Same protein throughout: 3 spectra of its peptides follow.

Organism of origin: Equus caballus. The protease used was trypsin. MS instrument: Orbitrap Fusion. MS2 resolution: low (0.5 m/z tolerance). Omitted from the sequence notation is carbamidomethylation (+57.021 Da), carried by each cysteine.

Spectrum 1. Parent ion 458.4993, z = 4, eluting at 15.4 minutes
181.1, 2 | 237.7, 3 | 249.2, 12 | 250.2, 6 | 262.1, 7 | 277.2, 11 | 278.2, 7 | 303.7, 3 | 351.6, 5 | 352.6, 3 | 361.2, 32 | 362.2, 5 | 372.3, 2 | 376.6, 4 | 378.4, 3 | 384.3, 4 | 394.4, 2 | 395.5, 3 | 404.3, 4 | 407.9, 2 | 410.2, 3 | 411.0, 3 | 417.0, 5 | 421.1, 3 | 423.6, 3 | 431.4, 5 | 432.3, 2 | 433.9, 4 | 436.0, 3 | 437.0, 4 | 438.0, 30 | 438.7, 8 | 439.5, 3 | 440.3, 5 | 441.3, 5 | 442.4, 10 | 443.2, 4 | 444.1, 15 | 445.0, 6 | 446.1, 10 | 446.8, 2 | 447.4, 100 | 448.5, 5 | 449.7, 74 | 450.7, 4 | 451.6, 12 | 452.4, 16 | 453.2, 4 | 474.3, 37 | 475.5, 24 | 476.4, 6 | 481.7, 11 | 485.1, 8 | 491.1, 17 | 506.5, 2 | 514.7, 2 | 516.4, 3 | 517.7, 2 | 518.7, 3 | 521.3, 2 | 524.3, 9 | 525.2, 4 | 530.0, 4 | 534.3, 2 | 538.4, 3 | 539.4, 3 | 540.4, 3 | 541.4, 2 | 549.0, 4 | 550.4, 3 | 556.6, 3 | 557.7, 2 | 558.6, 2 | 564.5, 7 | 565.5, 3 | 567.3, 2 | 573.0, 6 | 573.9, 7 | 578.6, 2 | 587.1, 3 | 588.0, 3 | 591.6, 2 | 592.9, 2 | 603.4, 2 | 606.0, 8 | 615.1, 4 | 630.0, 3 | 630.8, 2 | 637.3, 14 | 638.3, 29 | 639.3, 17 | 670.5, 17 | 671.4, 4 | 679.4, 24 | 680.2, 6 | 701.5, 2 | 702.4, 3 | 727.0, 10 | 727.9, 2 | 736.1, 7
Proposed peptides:
- LKERLDQPM[+15.9949]TEIVSR	0.99
Assignments: {"y4": 474.3, "y3": 361.2, "b11^2": 679.4, "b11-18^2": 670.5, "b8^2 or b12^3": 491.1, "b8-18^2 or y12-18^3": 481.7, "b7^2": 442.4, "b12-18^2": 727.0, "b13^3": 524.3, "y2": 262.1, "y3+i": 362.2, "y5": 603.4}

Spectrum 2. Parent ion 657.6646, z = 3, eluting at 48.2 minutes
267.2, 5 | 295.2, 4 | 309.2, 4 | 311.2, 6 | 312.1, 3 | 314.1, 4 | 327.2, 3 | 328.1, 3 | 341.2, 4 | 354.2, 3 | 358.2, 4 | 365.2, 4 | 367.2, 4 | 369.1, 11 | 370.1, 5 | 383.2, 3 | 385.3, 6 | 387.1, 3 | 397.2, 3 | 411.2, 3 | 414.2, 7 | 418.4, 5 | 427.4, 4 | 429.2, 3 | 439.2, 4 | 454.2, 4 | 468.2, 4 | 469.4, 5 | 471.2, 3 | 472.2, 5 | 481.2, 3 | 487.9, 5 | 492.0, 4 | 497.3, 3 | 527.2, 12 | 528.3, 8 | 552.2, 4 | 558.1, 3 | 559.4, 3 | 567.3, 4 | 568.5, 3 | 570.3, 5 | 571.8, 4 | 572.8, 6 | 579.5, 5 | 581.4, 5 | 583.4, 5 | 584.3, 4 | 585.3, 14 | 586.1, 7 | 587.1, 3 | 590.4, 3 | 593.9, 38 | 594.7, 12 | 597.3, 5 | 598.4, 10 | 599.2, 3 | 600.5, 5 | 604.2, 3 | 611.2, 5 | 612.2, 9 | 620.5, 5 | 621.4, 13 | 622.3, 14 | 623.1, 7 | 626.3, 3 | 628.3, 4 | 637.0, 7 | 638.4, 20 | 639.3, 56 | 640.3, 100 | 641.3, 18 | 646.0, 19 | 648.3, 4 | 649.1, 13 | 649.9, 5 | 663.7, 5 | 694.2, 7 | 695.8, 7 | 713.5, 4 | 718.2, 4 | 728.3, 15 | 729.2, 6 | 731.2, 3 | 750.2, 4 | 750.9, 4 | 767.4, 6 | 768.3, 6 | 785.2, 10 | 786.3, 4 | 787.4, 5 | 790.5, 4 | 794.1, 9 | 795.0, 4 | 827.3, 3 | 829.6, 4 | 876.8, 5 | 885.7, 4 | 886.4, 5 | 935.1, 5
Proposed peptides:
- SLLASLAEPDFVM[+15.9949]TDFAK	0.99
Assignments: {"y10^2": 593.9, "b7-18": 638.4, "y6": 728.3, "b6": 585.3, "b12^2": 622.3, "b8": 785.2, "y14^2": 794.1, "b6+i": 586.1, "y6+i": 729.2, "b4": 385.3, "b5": 472.2, "y3": 365.2, "b3": 314.1, "b8+i": 786.3, "y7": 827.3}

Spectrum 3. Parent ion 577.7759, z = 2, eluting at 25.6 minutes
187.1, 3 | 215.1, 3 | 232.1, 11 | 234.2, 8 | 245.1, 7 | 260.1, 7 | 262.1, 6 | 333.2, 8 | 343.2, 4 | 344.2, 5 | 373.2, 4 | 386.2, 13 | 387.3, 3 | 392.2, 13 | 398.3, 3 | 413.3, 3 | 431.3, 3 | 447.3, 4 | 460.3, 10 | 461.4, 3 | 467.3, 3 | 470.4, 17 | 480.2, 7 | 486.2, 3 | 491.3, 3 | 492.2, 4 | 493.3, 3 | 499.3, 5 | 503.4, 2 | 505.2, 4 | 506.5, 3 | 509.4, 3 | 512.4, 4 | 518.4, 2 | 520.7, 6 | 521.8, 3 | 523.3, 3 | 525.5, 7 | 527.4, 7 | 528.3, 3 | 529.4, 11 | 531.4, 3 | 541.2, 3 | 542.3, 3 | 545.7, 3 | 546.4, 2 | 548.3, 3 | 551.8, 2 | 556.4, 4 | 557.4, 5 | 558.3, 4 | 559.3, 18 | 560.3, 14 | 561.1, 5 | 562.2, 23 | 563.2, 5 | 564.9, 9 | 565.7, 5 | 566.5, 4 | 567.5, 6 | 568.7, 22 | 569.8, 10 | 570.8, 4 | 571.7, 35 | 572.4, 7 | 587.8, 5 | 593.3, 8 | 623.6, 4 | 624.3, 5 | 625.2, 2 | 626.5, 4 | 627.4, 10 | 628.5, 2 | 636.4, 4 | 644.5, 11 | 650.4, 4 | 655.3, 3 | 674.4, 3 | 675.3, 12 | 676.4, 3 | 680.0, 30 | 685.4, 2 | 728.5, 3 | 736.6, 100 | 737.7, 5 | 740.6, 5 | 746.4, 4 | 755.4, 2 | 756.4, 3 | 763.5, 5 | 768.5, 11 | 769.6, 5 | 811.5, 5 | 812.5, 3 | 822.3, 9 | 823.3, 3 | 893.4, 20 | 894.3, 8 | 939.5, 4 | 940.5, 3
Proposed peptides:
- NFAM[+15.9949]IGLGCR	0.99
Assignments: {"y5": 562.2, "precursor-18^2": 568.7, "y8": 893.4, "y3": 392.2, "y6": 675.3, "y7": 822.3, "b5": 593.3, "a2": 234.2, "b3": 333.2, "y8+i": 894.3, "b2-17": 245.1, "b4": 480.2, "b2": 262.1, "y5+i": 563.2, "y4": 505.2, "b7-17": 746.4, "y6+i": 676.4, "y7+i": 823.3}

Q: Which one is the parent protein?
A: Ubiquitin-like modifier-activating enzyme 1 (UBA1, A0A9L0SGW6).

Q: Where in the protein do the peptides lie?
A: SLLASLAEPDFVMTDFAK (265-282), NFAMIGLGCR (446-455), LKERLDQPMTEIVSR (967-981).

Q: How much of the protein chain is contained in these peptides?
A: Sequence coverage: 43/1018 residues, 4%.